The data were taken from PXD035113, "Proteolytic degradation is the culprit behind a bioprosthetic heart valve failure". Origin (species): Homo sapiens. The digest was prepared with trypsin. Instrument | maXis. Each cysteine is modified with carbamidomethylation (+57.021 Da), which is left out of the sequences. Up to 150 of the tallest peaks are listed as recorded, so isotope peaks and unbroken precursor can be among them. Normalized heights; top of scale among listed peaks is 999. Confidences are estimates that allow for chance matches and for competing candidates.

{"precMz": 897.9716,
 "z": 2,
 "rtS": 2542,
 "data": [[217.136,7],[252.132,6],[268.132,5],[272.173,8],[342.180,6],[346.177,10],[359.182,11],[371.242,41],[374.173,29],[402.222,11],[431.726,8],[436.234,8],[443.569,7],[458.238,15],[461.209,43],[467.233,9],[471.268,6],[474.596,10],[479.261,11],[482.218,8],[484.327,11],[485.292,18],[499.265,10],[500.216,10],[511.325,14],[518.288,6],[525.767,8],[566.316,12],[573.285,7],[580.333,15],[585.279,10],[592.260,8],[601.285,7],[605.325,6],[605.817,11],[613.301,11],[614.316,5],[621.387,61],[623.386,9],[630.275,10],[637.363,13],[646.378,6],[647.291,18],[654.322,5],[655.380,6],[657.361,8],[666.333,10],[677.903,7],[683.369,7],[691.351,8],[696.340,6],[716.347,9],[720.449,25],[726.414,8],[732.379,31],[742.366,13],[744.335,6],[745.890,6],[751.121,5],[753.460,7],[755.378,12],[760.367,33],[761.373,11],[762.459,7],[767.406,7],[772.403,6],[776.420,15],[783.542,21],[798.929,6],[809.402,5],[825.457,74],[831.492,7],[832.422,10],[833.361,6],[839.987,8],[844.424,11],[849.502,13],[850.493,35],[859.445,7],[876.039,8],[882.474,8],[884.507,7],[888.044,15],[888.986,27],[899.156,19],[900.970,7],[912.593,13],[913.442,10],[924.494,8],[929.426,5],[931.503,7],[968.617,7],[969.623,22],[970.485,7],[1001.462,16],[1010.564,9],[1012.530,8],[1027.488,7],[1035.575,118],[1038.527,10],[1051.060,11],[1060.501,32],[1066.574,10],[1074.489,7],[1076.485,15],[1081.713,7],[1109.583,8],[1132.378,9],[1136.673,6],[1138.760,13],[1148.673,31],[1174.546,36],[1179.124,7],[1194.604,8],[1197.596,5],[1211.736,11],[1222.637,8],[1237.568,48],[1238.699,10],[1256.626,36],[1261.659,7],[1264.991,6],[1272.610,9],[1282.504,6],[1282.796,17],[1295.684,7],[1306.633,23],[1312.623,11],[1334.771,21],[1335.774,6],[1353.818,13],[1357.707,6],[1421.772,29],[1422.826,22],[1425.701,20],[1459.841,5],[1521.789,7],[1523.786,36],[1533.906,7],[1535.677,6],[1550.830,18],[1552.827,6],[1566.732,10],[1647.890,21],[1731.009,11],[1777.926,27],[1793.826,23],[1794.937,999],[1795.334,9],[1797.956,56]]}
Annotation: 217.136 is a2, 272.173 is y2, 346.177 is a3, 371.242 is y3, 374.173 is b3, 461.209 is b4, 479.261 is internal EVHL, 484.327 is y4, 500.216 is internal PESW, 518.288 is y8²⁺, 566.316 is y9-NH3²⁺, 573.285 is internal SWLW, 613.301 is internal PESWL, 621.387 is y5, 647.291 is b5, 720.449 is y6, 732.379 is a6, 742.366 is b6-H2O, 760.367 is b6, 761.373 is b6 isotope, 767.406 is y12-NH3²⁺, 831.492 is y7-H2O, 849.502 is y7, 888.986 is precursor-H2O²⁺, 1035.575 is y8, 1148.673 is y9, 1174.546 is b9, 1334.771 is y10, 1335.774 is y10 isotope, 1421.772 is y11, 1523.786 is b12, 1550.830 is y12, 1647.890 is y13, 1794.937 is precursor
Suggested sequence: FPESWLWEVHLVPR (0.99)
Formula: C88H123N21O20; Calculated monoisotopic mass: 1793.9253 Da; Precursor mass error: +1.8 ppm; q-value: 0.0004; Source protein: Complement C5 (C5, P01031); Position in protein: 769-782; Organism: Homo sapiens; Precursor neutral mass: 1793.929 Da; Stretches of unproven order: P13-R14